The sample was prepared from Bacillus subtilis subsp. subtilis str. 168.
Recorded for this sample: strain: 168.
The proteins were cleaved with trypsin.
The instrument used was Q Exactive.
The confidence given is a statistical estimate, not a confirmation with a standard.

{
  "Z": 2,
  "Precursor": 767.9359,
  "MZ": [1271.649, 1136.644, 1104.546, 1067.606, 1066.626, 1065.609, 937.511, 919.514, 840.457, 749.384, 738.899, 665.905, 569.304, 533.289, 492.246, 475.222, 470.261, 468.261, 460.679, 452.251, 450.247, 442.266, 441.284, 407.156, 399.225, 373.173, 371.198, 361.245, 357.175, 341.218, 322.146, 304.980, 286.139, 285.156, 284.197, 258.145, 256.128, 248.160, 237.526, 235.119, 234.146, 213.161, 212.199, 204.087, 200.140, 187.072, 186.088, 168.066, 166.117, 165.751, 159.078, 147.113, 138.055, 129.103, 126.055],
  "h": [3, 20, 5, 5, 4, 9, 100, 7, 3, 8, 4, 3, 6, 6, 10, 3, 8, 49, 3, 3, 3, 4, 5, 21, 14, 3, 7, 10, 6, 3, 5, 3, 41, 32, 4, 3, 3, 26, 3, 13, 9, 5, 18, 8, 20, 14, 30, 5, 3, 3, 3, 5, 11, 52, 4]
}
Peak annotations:
147.113: y1
234.146: y2
468.261: y4
569.304: y5
840.457: y8
937.511: y9
1065.609: y10
1136.644: y11
187.072: b2
286.139: b3
399.225: b4
470.261: b5
1067.606: b11
129.103: y1-H2O
450.247: y4-H2O
452.251: b5-H2O
159.078: a2
258.145: a3
442.266: a5
200.140: internal-AK
213.161: internal-VL
235.119: internal-PH
256.128: internal-PGT
284.197: internal-VLA
Candidates: {"GQ(deam)VLAKPGTITPHSK": 0.98}
PTMs: deamidation on Q2
Calculated monoisotopic mass: 1533.8515 Da
Precursor error: +3.7 ppm
Cleavages seen: 10 of 14
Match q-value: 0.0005
Observed mass: 1533.857 Da